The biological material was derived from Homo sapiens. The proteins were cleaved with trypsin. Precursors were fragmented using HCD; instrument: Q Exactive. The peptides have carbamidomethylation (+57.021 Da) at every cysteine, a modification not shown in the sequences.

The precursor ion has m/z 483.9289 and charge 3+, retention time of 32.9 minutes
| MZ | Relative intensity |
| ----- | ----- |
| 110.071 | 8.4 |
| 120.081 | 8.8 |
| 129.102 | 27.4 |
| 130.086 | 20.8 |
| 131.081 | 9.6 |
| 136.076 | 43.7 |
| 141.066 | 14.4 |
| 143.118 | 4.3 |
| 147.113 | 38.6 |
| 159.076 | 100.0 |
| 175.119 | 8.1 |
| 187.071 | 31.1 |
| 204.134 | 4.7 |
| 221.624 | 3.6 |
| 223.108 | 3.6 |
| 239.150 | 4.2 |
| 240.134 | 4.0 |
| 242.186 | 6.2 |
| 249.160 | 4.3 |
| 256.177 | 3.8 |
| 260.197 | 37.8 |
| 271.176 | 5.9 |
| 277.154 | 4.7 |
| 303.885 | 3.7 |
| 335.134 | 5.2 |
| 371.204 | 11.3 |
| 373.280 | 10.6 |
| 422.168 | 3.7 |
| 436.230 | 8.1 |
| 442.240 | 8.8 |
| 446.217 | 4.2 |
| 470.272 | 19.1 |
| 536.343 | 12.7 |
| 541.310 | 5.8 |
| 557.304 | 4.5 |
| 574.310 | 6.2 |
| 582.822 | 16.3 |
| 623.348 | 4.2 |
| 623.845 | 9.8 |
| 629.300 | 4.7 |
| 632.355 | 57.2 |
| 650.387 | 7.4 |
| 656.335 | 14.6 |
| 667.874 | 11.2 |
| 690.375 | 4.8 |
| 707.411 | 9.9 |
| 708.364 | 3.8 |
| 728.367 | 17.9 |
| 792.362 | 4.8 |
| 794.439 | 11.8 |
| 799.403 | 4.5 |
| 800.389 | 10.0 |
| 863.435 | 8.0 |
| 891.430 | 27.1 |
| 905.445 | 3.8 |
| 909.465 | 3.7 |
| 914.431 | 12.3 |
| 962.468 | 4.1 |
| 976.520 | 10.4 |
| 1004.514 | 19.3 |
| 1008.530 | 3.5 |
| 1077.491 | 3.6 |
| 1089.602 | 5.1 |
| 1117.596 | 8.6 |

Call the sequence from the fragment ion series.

Taking the precursor at m/z 483.9289 with its charge of 3+, we get a neutral mass of 1448.765 Da.

The y ions, taken from the C-terminus, build up from water plus a proton (19.018):
y1 147.113: +128.095 = K
y2 260.197: +113.084 = L/I
y3 373.280: +113.083 = L/I
y4 536.343: +163.063 = Y
y5 650.387: +114.044 = N
y6 707.411: +57.024 = G
y7 794.439: +87.028 = S
y8 909.465: +115.026 = D
y9 1008.530: +99.065 = V
Delta (MH+ - last y): 441.24 = an unresolved gap

The b ions, taken from the N-terminus, build up from a proton (1.007):
b ion 187.071: +186.064 = a gap that may be W, or A + D, or E + G (this step gives no order)
b ion 442.240: +255.169 = a gap that may be R + V (this step gives no order)
b ion 541.310: +99.070 = V
b ion 656.335: +115.025 = D
b ion 800.389: +144.054 = a gap that may be G + S (this step gives no order)
b ion 914.431: +114.042 = N
b ion 1077.491: +163.060 = Y
The gap from the last b ion to the whole peptide (MH+, less water) is 354.27, which corresponds to an unresolved gap

Together the steps give [gap 186.064][gap 255.169]VDSGNYLLK, with each open stretch written as its mass. Mass does not tell L from I, so L stands for either.

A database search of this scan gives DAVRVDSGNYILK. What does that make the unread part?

DA accounts for the 186.064 gap (calc. 186.064).
VR accounts for the 255.169 gap (calc. 255.170).
The whole peptide comes to 1448.762 Da, against 1448.765 measured.

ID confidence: 99%
Fragment ions: y1-H2O at 129.102 | y1-NH3 at 130.086 | imm. Y at 136.076 | y1 at 147.113 | a2 at 159.076 | b2 at 187.071 | b4 2+ at 221.624 | y2-H2O at 242.186 | internal YI-CO at 249.160 | internal VR at 256.177 | y2 at 260.197 | internal YI at 277.154 | internal GNY at 335.134 | internal RVD at 371.204 | y3 at 373.280 | internal SGNY at 422.168 | b4 at 442.240 | internal VRVD at 470.272 | y4 at 536.343 | b5 at 541.310 | y10-NH3 2+ at 574.310 | y10 2+ at 582.822 | y11-H2O 2+ at 623.348 | y11-NH3 2+ at 623.845 | y11 2+ at 632.355 | y5 at 650.387 | b6 at 656.335 | y12 2+ at 667.874 | y6-NH3 at 690.375 | y6 at 707.411 | y7 at 794.439 | b8 at 800.389 | y8 at 909.465 | b9 at 914.431 | y9 at 1008.530 | b10 at 1077.491